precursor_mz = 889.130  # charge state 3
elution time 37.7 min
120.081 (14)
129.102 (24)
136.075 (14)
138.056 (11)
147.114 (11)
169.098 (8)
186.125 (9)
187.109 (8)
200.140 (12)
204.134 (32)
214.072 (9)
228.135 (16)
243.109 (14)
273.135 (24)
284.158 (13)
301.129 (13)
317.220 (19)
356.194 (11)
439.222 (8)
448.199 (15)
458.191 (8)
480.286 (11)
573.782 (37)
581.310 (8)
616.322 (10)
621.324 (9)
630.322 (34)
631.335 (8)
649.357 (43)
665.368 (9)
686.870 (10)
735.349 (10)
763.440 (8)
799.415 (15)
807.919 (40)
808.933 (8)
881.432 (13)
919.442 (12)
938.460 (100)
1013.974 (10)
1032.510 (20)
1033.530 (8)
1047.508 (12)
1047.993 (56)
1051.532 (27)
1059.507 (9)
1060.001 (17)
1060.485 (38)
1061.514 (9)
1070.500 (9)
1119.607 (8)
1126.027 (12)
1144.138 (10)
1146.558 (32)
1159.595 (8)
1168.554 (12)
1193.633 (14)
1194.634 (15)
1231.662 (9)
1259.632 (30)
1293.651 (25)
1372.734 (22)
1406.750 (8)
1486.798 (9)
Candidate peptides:
  EGDYIRGQINILNQIGSENAYIGK (0.99)
Monoisotopic mass: 2664.3507 Da
Backbone bonds with an ion: 13 of 23
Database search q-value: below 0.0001
Residues whose order the peaks leave open: E1-Q8, N13-Q14, S17-E18, N19-A20
Peak annotations: 129.102 y1-18, 136.075 immonium Y, 147.114 y1, 186.125 y2-18, 187.109 y2-17, 200.140 IN-28 internal, 204.134 y2, 228.135 IN internal, 243.109 NQ internal, 317.220 y3, 356.194 QIN internal, 480.286 y4, 573.782 b10(2+), 581.310 y11-18(2+), 621.324 b11-18(2+), 630.322 b11(2+), 665.368 y6, 686.870 b12(2+), 799.415 b14-17(2+), 807.919 b14(2+), 808.933 y15-17(2+), 881.432 y8, 919.442 b8, 938.460 y9, 1032.510 b9, 1033.530 y10-18, 1051.532 y10, 1146.558 b10, 1231.662 y22-17(2+), 1259.632 b11, 1293.651 y12, 1372.734 b12, 1406.750 y13

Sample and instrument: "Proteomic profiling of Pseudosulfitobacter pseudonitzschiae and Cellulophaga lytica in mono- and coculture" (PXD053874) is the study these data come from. Species in the dataset: Cellulophaga lytica and Pseudosulfitobacter pseudonitzschiae. Conditions of this sample: material: cells from agar colonies; medium: RMAR agar (1.2% agar). Enzyme: trypsin. The instrument was Orbitrap Exploris 480, and the fragmentation method was HCD.